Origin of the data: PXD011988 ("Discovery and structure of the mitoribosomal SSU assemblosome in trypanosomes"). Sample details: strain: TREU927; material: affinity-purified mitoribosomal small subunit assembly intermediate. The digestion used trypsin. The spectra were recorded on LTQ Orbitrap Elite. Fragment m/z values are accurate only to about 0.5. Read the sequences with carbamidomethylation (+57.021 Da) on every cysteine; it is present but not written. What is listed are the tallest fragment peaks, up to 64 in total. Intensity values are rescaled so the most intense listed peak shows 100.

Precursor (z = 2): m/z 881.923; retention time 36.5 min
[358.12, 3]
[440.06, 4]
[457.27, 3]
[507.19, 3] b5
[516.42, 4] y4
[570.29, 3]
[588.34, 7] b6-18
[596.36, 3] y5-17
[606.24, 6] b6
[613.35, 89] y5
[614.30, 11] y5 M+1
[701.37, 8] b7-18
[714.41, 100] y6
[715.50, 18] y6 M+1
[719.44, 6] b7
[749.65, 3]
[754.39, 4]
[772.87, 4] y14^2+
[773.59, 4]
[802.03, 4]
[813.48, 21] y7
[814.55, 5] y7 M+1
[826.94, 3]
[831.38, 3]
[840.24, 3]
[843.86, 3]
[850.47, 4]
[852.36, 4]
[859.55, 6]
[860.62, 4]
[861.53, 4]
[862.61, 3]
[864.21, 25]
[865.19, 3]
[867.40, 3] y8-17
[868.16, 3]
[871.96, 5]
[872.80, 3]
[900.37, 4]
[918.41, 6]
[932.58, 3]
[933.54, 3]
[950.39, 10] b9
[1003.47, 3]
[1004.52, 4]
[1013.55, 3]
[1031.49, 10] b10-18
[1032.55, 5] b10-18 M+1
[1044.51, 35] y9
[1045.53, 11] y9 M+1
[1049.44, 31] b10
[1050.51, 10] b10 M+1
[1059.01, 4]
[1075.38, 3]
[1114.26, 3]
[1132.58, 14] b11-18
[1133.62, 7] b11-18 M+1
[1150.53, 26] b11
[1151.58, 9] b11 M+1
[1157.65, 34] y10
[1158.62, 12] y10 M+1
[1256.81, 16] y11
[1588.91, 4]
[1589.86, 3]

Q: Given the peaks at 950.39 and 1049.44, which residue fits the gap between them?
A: Difference 99.05, in line with valine (V) (residue mass 99.07).

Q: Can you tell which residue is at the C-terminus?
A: Arginine, symbol R.

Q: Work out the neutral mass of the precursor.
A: The expression (m/z − 1.00728) × 2 evaluates to 1761.831 Da.

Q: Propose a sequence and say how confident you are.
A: MSCGAVLCAVTPNQVR (prob. 99%)

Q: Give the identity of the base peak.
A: It is y6 at m/z 714.41: the last 6 residues (TPNQVR), charge 1+.